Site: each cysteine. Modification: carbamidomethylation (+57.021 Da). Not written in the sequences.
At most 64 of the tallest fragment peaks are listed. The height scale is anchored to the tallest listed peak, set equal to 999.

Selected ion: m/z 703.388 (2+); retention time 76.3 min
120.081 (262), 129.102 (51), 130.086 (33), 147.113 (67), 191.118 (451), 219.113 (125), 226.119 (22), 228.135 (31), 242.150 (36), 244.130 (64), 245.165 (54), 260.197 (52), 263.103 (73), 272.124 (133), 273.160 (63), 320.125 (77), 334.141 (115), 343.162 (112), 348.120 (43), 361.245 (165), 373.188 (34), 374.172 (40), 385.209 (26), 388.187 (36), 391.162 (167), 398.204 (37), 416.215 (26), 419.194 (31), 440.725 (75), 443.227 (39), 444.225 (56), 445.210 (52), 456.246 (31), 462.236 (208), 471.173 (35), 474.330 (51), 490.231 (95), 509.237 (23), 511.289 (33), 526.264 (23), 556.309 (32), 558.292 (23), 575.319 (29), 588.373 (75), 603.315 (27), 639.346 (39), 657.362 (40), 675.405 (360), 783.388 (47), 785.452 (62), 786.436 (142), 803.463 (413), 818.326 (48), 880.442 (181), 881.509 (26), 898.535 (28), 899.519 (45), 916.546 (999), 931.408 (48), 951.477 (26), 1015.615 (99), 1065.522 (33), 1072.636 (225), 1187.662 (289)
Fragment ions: 120.081 = imm F; 129.102 = y(1)-H2O; 130.086 = y(1)-NH3; 147.113 = y(1); 191.118 = a(2); 219.113 = b(2); 228.135 = internal NI; 242.150 = internal LQ; 260.197 = y(2); 263.103 = internal FD; 272.124 = internal DGV; 320.125 = internal FDG; 334.141 = b(3); 361.245 = y(3); 385.209 = internal DGVL; 391.162 = b(4); 416.215 = internal SNIT; 419.194 = internal FDGV; 443.227 = internal LQSN; 462.236 = a(5); 474.330 = y(4); 490.231 = b(5); 575.319 = a(6); 588.373 = y(5); 603.315 = b(6); 675.405 = y(6); 785.452 = y(7)-H2O; 786.436 = y(7)-NH3; 803.463 = y(7); 898.535 = y(8)-H2O; 899.519 = y(8)-NH3; 916.546 = y(8); 1015.615 = y(9); 1072.636 = y(10); 1187.662 = y(11)
Suggested sequence: AFDGVLQSNITLK
Est. probability: 0.99
Mods: none | Elemental formula: C63H104N16O20 | Calculated mass: 1404.7613 Da | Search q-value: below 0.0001 | Observed mass: 1404.761 Da
Another precursor seems to contribute: ISM(+15.99)PEEDLLNAPGETYSVK, charge 3, m/z 703.67; its peaks: 445.210 = b(4); 783.388 = y(7); 818.326 = b(7); 880.442 = y(8); 931.408 = b(8); 951.477 = y(9); 1065.522 = y(10)

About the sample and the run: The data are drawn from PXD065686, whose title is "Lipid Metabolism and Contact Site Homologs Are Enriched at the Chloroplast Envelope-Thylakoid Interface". Sample origin: Lathyrus oleraceus. Recorded for this sample: material: chloroplast membrane fraction; extract: sucrose gradient membrane fraction, in-gel tryptic digest. Digest: trypsin. The peptides were measured on Orbitrap Eclipse.